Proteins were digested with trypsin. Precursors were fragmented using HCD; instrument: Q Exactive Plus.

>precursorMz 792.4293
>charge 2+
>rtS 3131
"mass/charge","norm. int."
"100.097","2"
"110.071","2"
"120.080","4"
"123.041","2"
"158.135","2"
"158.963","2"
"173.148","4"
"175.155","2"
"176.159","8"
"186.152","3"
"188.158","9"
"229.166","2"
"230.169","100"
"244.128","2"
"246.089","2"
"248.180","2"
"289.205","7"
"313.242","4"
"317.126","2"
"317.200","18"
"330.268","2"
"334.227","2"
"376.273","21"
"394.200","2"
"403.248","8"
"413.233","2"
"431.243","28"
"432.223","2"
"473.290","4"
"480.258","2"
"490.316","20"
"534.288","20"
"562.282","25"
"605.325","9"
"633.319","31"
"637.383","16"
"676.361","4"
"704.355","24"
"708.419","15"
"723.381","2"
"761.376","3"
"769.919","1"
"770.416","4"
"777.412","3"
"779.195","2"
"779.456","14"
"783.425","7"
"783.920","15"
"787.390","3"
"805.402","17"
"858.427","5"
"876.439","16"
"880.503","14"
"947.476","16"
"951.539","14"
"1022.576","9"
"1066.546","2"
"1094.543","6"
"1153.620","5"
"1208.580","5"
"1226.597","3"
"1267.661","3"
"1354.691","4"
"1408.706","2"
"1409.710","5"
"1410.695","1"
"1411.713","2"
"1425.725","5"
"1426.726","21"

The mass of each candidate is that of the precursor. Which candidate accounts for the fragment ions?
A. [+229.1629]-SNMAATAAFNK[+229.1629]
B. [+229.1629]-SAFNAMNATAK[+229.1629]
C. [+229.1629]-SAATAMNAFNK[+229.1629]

Candidate A.

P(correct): 99%
Fragment assignments: 120.08 imm(F) | 230.17 whole tag | 244.13 int. AAT | 246.09 int. NM | 289.21 a1 | 317.13 int. NMA | 317.20 b1 | 376.27 y1 | 403.25 a2 | 413.23 b2-H2O | 431.24 b2 | 473.29 y2-NH3 | 490.32 y2 | 534.29 a3 | 562.28 b3 | 605.33 a4 | 633.32 b4 | 637.38 y3 | 676.36 a5 | 704.36 b5 | 708.42 y4 | 777.41 a6 | 779.46 y5 | 783.43 precursor-H2O^2 | 783.92 precursor-NH3^2 | 787.39 b6-H2O | 805.40 b6 | 858.43 b7-H2O | 876.44 b7 | 880.50 y6 | 947.48 b8 | 951.54 y7 | 1022.58 y8 | 1066.55 a9 | 1094.54 b9 | 1153.62 y9 | 1208.58 b10 | 1267.66 y10